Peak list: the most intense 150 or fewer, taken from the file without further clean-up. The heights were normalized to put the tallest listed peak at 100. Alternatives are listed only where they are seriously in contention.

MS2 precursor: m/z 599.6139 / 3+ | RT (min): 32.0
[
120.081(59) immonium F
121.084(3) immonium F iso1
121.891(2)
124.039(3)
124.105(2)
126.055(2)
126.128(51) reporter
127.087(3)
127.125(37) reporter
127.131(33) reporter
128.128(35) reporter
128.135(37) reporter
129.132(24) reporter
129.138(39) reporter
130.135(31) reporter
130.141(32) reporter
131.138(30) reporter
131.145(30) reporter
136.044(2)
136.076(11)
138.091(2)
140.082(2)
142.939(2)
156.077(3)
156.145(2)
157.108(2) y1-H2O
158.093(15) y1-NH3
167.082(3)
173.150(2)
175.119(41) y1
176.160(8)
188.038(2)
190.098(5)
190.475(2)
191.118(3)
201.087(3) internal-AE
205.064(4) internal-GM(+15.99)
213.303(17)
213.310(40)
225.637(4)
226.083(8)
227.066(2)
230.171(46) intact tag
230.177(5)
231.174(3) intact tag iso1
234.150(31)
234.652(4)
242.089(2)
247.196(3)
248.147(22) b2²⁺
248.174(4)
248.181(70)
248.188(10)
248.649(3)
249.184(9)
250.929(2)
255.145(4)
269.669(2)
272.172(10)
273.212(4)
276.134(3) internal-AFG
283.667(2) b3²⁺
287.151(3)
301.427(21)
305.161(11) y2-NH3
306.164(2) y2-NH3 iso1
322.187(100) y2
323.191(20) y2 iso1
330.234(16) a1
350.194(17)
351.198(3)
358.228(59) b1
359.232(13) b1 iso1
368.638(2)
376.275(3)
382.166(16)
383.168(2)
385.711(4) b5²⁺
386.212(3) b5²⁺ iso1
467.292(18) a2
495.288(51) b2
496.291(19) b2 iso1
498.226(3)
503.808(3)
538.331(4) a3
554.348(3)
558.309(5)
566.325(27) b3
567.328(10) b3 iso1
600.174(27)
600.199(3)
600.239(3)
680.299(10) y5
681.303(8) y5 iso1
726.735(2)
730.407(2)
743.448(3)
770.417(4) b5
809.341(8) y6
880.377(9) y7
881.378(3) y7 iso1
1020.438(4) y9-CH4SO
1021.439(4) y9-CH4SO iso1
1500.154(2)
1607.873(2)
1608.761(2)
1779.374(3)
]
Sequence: (+229.16)-QHAFGM(+15.99)AENEDFR, almost certain
Modified residues: a TMT 6/10/11-plex tag on the N-terminus and oxidation on M6
Chemical formula: C74[13C]4H114N21[15N]O25S
Calculated monoisotopic mass: 1795.8151 Da
Error: +2.7 ppm
Intensity explained: 70%
Bond coverage: 9 of 12
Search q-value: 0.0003
Species: Mus musculus
Residues the ladder does not order: F4-G5, N9-D11

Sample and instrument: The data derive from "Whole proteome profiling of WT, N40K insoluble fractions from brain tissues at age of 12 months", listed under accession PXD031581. The sample is from Mus musculus. Sample conditions: run type: fraction series; material: hippocampus; time: 12 months of age; extract: RIPA-insoluble fraction (8 M urea, 2% SDS); tmt mix: wild type and N40K transgenic; fraction: 34. Protease used: trypsin. Precursors were fragmented using HCD; instrument: Q Exactive HF.